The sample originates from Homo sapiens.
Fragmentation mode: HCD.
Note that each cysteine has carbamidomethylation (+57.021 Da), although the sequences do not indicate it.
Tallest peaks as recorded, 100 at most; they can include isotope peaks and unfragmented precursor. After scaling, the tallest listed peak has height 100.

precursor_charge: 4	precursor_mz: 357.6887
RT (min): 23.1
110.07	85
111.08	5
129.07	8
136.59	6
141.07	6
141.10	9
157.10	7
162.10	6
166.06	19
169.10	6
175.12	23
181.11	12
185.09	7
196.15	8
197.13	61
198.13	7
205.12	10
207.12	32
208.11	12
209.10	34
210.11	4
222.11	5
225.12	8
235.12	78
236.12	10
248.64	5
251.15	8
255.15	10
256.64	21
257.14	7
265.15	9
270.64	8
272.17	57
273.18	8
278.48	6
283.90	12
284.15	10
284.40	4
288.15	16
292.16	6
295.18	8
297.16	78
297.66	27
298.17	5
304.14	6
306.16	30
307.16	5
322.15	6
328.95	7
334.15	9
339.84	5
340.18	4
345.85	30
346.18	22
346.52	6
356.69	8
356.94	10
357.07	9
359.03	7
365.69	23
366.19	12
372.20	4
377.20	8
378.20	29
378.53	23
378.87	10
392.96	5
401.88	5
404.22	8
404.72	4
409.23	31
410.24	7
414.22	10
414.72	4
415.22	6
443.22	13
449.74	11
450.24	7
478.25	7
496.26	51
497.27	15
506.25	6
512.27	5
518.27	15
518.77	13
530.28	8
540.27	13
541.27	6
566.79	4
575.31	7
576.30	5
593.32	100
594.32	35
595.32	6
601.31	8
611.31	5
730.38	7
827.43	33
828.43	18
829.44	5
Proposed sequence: (pyro)-QLAPHAPHPSHPR
Assignment confidence: confident, 99%
Close rivals: none in contention
Theoretical neutral mass: 1426.7218 Da
Precursor error: +2.7 ppm
Share of listed intensity explained: 83%
Cleavages seen: 11 of 12
From protein: Stromal interaction molecule 2 (STIM2, Q9P246)
Protein positions: 530-542
Observed mass: 1426.726 Da
Order not fixed by the main ion series: Q1-L2
Fragment annotation: 110.07 imm(H), 111.08 imm(H) iso1, 136.59 y2^2, 141.10 internal AP-CO, 157.10 internal PS-CO, 169.10 internal AP, 175.12 y1, 181.11 internal HA-CO, 185.09 internal PS, 197.13 a2, 198.13 a2 iso1, 205.12 y3^2, 207.12 internal PH-CO, 209.10 internal HA, 210.11 internal HA iso1, 225.12 b2, 235.12 internal PH, 236.12 internal PH iso1, 248.64 y4^2, 255.15 y2-NH3, 272.17 y2, 273.18 y2 iso1, 283.90 y10^4, 284.15 y10^4 iso1, 284.40 y10^4 iso2, 297.16 y5^2, 297.66 y5^2 iso1, 298.17 y5^2 iso2, 304.14 internal HPS-H2O, 306.16 internal APH, 307.16 internal APH iso1, 322.15 internal HPS, 345.85 y9^3, 346.18 y9^3 iso1, 346.52 y9^3 iso2, 365.69 y6^2, 366.19 y6^2 iso1, 377.20 internal APHA, 378.20 y10^3, 378.53 y10^3 iso1, 378.87 y10^3 iso2, 401.88 y11^3, 409.23 y3, 410.24 y3 iso1, 414.22 y7^2, 414.72 y7^2 iso1, 443.22 internal HAPH, 449.74 y8^2, 450.24 y8^2 iso1, 478.25 y4-H2O, 496.26 y4, 497.27 y4 iso1, 518.27 y9^2, 518.77 y9^2 iso1, 530.28 b5, 540.27 internal PHAPH, 541.27 internal PHAPH iso1, 566.79 y10^2, 575.31 y5-H2O, 576.30 y5-NH3, 593.32 y5, 594.32 y5 iso1, 595.32 y5 iso2, 601.31 b6, 730.38 y6, 827.43 y7, 828.43 y7 iso1, 829.44 y7 iso2